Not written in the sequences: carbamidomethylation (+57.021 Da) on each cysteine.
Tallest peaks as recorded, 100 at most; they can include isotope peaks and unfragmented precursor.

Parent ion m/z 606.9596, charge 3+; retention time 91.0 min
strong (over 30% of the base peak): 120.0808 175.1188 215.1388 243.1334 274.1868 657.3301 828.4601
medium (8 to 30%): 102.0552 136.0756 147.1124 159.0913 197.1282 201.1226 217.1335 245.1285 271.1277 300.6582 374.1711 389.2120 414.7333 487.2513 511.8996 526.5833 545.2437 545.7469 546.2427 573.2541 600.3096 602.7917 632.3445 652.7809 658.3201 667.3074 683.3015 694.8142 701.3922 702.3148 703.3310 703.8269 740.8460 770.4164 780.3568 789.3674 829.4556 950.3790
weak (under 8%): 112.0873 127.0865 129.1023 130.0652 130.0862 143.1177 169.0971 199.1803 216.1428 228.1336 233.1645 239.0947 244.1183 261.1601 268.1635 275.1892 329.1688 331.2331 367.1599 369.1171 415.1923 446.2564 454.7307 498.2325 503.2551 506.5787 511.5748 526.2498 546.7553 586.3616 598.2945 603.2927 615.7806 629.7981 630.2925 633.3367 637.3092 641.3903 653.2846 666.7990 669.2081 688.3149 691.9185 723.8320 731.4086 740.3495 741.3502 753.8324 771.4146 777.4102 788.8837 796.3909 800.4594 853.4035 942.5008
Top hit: IEPFELPAVLGPNDVR and an iron(III) ion in place of three protons (+52.911 Da), position not fixed by the fragments
How sure: 90%
From protein: Enoyl reductase (ER) domain-containing protein (AXG93_2528s2020, A0A176WPT1)
Position in protein: 34-49
Peak annotations:
102.0552 immonium E
112.0873 immonium R-NH3
120.0808 immonium F
175.1188 y1
215.1388 a2
216.1428 a2 iso1
243.1334 b2
268.1635 PAV internal
274.1868 y2
275.1892 y2 iso1
300.6582 y5 2+
329.1688 y6 2+
374.1711 EPF internal
389.2120 y3
487.2513 b4
503.2551 y4
526.2498 y14 3+
600.3096 y5
657.3301 y6
666.7990 y12 2+
669.2081 b5
740.3495 y13 2+
770.4164 y7
771.4146 y7 iso1
780.3568 y14-NH3 2+
853.4035 y15 2+
950.3790 b8

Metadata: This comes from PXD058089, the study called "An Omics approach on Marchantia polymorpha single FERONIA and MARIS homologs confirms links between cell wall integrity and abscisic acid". Taxonomy: Marchantia polymorpha. The sample: run type: fraction series; material: thallus with rhizoids; pooled conditions: Tak-1, Tak-2, Mpfer-1, Mpmri-1; extract: strong cation exchange fractionation; fraction: SCX fraction 7. For digestion, trypsin was used. Data were collected with HCD fragmentation on Q Exactive Plus.